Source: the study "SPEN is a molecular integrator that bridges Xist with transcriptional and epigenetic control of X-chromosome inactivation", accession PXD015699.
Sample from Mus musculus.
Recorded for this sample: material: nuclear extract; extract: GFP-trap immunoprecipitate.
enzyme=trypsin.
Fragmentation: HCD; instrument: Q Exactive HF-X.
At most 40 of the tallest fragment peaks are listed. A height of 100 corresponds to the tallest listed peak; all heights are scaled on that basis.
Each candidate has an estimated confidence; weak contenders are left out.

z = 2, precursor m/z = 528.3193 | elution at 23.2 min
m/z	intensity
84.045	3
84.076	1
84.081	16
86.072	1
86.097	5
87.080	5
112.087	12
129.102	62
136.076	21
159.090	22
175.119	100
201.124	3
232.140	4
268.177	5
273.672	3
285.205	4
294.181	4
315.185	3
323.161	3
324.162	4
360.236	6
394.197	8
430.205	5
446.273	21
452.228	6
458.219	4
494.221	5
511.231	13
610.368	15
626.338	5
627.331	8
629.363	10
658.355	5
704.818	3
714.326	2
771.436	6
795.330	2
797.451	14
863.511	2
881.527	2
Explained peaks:
immonium K-NH3 84.081
immonium L/I 86.097
immonium R-NH3 112.087
y1 175.119
b2-NH3 268.177
b2 285.205
y4 446.273
b5 610.368
y6 658.355
y7 771.436
b8-H2O 863.511
b8 881.527
Possible peptides:
* KRLPDGLTR | 0.98
Modifications: none
Chemical formula: C45H82N16O13
Precursor mass error: -0.6 ppm
Share of listed intensity explained: 45%
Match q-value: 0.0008
Protein match: DNA replication licensing factor MCM5 (Mcm5, P49718)
Taxon: Mus musculus